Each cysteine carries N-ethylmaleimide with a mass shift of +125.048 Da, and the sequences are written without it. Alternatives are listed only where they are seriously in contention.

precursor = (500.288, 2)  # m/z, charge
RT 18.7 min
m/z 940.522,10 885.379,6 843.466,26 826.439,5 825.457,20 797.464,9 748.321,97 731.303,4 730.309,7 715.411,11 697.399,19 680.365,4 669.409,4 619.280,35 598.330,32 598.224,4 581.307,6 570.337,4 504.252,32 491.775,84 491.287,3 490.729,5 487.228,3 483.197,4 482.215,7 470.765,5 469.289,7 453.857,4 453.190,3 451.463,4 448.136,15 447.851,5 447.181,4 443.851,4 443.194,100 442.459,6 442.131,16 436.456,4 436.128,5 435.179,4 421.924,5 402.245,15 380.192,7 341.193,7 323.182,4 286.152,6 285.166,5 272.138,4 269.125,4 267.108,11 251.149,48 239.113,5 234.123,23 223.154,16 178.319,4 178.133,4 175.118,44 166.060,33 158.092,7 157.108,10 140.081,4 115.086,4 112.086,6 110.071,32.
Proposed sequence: RQALEVQR 99%
Modified residues: none
Calculated mass: 998.5621 Da
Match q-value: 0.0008
Protein match: non-specific serine/threonine protein kinase (FGENESH: predicted gene_13.264, A0A0K3CNL3)
Order not shown by the fragments: A3-L4
Fragment assignments:
m/z 112.09: R-NH3 immonium
m/z 157.11: y1-H2O
m/z 158.09: y1-NH3
m/z 175.12: y1
m/z 285.17: b2
m/z 286.15: y2-NH3
m/z 402.25: y3
m/z 469.29: b4
m/z 491.29: parent-H2O++
m/z 491.78: parent-NH3++
m/z 570.34: a5
m/z 581.31: b5-NH3
m/z 598.33: b5
m/z 680.37: b6-NH3
m/z 697.40: b6
m/z 715.41: y6
m/z 797.46: a7
m/z 825.46: b7
m/z 826.44: y7-NH3
m/z 843.47: y7

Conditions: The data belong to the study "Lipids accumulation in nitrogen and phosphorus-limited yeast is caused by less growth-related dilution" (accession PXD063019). Organisms in this study: Yarrowia lipolytica and Rhodotorula toruloides. Sample details: strain: IFO0880; material: cells; method: label-free data-dependent acquisition, Orbitrap Fusion Lumos. Enzyme used for proteolysis: trypsin. Acquired with HCD fragmentation.